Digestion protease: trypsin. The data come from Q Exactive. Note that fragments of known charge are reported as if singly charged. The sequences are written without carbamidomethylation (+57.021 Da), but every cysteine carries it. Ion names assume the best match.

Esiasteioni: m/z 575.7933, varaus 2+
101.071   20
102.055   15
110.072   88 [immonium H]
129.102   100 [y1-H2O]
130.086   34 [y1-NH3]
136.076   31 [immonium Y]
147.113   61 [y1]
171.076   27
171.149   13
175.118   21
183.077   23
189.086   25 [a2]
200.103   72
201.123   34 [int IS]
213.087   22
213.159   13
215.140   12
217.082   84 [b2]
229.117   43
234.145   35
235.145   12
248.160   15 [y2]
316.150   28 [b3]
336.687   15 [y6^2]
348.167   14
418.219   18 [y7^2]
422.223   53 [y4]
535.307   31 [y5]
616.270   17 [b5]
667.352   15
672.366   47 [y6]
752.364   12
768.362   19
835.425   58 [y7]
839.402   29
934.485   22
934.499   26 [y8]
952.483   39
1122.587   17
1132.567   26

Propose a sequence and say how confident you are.
#1 TDVYHISSTK (secure)

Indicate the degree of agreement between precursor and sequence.
Theory gives m/z 575.7906; the error is then +4.7 ppm.

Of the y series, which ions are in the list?
y1, y2, y4, y5, y6, y7 and y8.

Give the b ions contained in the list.
b2, b3 and b5.